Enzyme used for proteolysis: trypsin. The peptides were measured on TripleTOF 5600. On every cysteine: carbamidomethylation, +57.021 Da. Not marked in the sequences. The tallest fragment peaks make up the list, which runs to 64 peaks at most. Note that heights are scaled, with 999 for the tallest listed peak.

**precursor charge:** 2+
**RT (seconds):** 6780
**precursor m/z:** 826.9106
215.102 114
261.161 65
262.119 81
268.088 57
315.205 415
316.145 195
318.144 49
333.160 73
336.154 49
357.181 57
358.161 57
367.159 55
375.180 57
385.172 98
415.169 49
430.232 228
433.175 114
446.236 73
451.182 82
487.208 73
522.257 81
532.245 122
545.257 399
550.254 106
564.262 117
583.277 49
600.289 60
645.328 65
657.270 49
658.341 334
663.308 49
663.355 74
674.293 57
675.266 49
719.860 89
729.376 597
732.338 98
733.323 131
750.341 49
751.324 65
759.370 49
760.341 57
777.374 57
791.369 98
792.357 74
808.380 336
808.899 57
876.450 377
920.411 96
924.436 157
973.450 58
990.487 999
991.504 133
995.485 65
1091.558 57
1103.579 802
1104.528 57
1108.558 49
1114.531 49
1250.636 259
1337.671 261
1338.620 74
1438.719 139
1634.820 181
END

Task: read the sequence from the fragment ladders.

The neutral mass is 1651.807 Da for the 2+ precursor at m/z 826.9106.

Reading the y ions from the C-terminus, with water plus a proton (19.018) as the start:
y ion 315.205: +296.187 = unidentified residues
y ion 430.232: +115.027 = D
y ion 545.257: +115.025 = D
y ion 658.341: +113.084 = L/I
y ion 729.376: +71.035 = A
y ion 876.450: +147.074 = F
y ion 990.487: +114.037 = N
y ion 1103.579: +113.092 = L/I
y ion 1250.636: +147.057 = F
y ion 1337.671: +87.035 = S
y ion 1438.719: +101.048 = T
Gap from the last y ion to MH+: 214.09 = perhaps D + V (order unknown)

Reading from the N-terminal end, the b series starts at a proton (1.007):
b2 215.102: +214.095 = perhaps D + V (order unknown)
b3 316.145: +101.043 = T
b5 550.254: +234.109 = perhaps A + Y, or F + S, or H + P (order unknown)
b7 777.374: +227.120 = perhaps A + R, or L/I + N, or Q + V (order unknown)
b8 924.436: +147.062 = F
b9 995.485: +71.049 = A
b10 1108.558: +113.073 = L/I
b12 1338.620: +230.062 = a gap consistent with D + D
Delta (MH+ - H2O - last b): 296.18 = unidentified residues

Putting the steps together: <214.095>TSFLNFALDD<296.187>. This is not a full sequence. Each L may be isoleucine.

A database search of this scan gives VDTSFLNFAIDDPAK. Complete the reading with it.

214.095: VD, 214.095 by calculation
296.187: PAK, 296.185 by calculation
Calculated mass 1651.809 Da; observed 1651.807 Da.

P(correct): 99%
Marked peaks: y3 = 315.205 | y4 = 430.232 | y5 = 545.257 | y6 = 658.341 | y7 = 729.376 | y8 = 876.450 | y9 = 990.487 | y10 = 1103.579 | y11 = 1250.636 | y12 = 1337.671 | y13 = 1438.719 | y13++ = 719.860 | b2 = 215.102 | b3 = 316.145 | b5 = 550.254 | b7 = 777.374 | b8 = 924.436 | b9 = 995.485 | b10 = 1108.558 | b12 = 1338.620 | y9-NH3 = 973.450 | b4-H2O = 385.172 | b5-H2O = 532.245 | b6-H2O = 645.328 | b7-H2O = 759.370 | b7-NH3 = 760.341 | b10-NH3 = 1091.558 | a5 = 522.257 | internal-FL = 261.161 | internal-NF = 262.119 | internal-TSF-H2O = 318.144 | internal-TSF = 336.154 | internal-LNFA = 446.236 | internal-DTSF = 451.182